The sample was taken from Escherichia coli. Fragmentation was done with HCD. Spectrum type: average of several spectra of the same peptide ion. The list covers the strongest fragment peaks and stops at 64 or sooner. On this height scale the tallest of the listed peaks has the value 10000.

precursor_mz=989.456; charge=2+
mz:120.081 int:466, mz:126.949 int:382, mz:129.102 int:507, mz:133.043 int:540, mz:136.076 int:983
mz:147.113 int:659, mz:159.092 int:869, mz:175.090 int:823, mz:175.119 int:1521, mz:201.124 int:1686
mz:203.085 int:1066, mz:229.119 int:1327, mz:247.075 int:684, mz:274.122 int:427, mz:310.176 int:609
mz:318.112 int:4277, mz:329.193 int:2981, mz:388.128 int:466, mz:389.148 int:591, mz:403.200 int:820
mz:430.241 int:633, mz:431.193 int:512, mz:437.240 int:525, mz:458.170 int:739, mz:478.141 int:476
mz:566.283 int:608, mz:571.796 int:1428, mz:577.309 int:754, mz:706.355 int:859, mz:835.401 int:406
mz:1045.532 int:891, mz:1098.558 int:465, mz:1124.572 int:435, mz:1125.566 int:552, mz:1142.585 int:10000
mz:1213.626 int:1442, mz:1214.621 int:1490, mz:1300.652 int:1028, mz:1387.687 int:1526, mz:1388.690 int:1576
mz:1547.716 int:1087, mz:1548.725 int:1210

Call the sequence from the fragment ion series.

The 2+ precursor at m/z 989.456 corresponds to a neutral mass of 1976.897 Da.

y ladder (C-terminus first), start = water + proton (19.018):
y1 175.119: +156.101 = R
y3 329.193: +154.074 = tentatively G + P, order unknown
y4 430.241: +101.048 = T
y5 577.309: +147.068 = F
y6 706.355: +129.046 = E
y7 835.401: +129.046 = E
y9 1045.532: +210.131 = tentatively L/I + P, order unknown
y10 1142.585: +97.053 = P
y11 1213.626: +71.041 = A
y12 1300.652: +87.026 = S
y13 1387.687: +87.035 = S
y 1547.716: +160.029 = tentatively C + G, order unknown
From the end of the y ladder to the whole peptide (MH+): 430.19 = a gap that this step does not resolve

Starting from a proton (1.007), the b series reads from the N-terminus:
b2 203.085: +202.078 = tentatively A + M, or C + V, or D + S, or T + T, order unknown
b3 318.112: +115.027 = D
b4 431.193: +113.081 = L/I

So far the sequence reads [202.078 Da]DL[160.029 Da]SSAP[210.131 Da]EEFT[154.074 Da]R, with masses in place of the unread parts. Each L may be isoleucine.

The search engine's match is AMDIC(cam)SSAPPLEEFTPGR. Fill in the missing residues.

AM accounts for the 202.078 gap (calc. 202.078).
C(cam) accounts for the 160.029 gap (calc. 160.031).
PL accounts for the 210.131 gap (calc. 210.137).
PG accounts for the 154.074 gap (calc. 154.074).
Calculated mass 1976.897 Da; observed 1976.897 Da.

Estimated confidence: 0.99
What each peak is: imm F 120.08, imm C(cam) 133.04, a2 175.09, y1 175.12, DI-CO internal 201.12, b2 203.09, DI internal 229.12, MD internal 247.08, IC(cam) internal 274.12, b3 318.11, y3 329.19, DIC(cam) internal 389.15, a4 403.20, y4 430.24, b4 431.19, PPLE internal 437.24, PPLEE internal 566.28, y10^2 571.80, y5 577.31, y6 706.36, y7 835.40, y9 1045.53, y10-H2O 1124.57, y10-NH3 1125.57, y10 1142.59, y11 1213.63, y11 13C 1214.62, y12 1300.65, y13 1387.69, y13 13C 1388.69, y14 1547.72, y14 13C 1548.73